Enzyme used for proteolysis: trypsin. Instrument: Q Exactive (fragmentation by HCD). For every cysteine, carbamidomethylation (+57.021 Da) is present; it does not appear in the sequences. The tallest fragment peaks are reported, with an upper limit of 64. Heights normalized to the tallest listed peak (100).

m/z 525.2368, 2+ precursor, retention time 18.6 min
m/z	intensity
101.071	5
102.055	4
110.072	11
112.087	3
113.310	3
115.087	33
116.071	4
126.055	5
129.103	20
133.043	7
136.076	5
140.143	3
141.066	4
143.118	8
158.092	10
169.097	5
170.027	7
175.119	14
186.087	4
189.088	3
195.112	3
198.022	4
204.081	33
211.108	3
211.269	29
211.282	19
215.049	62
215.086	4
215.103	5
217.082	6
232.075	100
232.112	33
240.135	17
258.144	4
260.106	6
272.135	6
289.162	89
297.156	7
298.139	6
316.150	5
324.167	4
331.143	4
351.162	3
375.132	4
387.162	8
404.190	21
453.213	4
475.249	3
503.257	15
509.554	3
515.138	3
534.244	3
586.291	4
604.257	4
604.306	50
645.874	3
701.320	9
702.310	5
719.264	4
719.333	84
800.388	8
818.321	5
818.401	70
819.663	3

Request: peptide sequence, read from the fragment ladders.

Taking the precursor at m/z 525.2368 with its charge of 2+, we get a neutral mass of 1048.459 Da.

The y-ion series, read from the C-terminus, with a start of 19.018 (water plus a proton):
y1 175.119: +156.101 = R
y ion 289.162: +114.043 = tentatively N, or G + G
y ion 404.190: +115.028 = D
y ion 503.257: +99.067 = V
y ion 604.306: +101.049 = T
y ion 719.333: +115.027 = D
y ion 818.401: +99.068 = V
From the last y ion to the intact peptide (MH+): 231.07 = a gap that may be A + C(+57.02) (this step gives no order)

b series, N-terminal end first, starting from the mass of a proton (1.007):
b2 232.075: +231.068 = a gap that may be A + C(+57.02) (this step gives no order)
b3 331.143: +99.068 = V

That gives <gap 231.068>VDTVD<gap 114.043>R; these steps do not settle the rest.

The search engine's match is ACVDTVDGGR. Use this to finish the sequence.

231.068: AC(cam), 231.068 by calculation
114.043: GG, 114.043 by calculation
Total: 1048.461 Da calculated, 1048.459 Da from the precursor.

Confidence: 99%
Interpreted peaks: immonium R-NH3 at 112.087; immonium C(cam) at 133.043; y1-NH3 at 158.092; y1 at 175.119; DT-CO internal at 189.088; a2 at 204.081; VD internal at 215.103; DT internal at 217.082; b2 at 232.075; CV-CO internal at 232.112; CV internal at 260.106; y3-NH3 at 272.135; y3 at 289.162; VDT-H2O internal at 298.139; VDT internal at 316.150; b3 at 331.143; y7-H2O 2+ at 351.162; CVD internal at 375.132; y4-NH3 at 387.162; y4 at 404.190; y5 at 503.257; y6-H2O at 586.291; y6 at 604.306; y7-H2O at 701.320; y7-NH3 at 702.310; y7 at 719.333; y8-H2O at 800.388; y8 at 818.401